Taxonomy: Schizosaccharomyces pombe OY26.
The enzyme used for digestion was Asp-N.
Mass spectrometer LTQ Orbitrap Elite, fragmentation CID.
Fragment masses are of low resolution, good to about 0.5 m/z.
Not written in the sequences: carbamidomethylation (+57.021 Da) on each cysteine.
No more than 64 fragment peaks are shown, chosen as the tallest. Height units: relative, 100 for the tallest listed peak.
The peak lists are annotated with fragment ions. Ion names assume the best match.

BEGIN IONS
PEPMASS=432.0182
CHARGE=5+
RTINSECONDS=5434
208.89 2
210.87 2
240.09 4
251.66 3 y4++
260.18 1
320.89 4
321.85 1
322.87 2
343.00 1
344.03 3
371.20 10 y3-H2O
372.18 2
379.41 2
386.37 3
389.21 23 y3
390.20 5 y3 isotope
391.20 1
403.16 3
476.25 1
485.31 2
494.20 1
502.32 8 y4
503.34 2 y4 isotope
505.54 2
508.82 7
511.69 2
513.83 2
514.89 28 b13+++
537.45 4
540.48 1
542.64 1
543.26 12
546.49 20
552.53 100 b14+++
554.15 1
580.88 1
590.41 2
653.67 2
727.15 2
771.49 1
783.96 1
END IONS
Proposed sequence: DCHTAHIACKFAELIEKI
Confidence: 90%
Modifications: only the fixed ones
Molecular formula: C94H150N26O28S2
Theoretical neutral mass: 2155.0554 Da
Mass error: -0.4 ppm
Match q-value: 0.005
Neutral mass: 2155.055 Da
Stretches of unproven order: D1-E13, E16-I18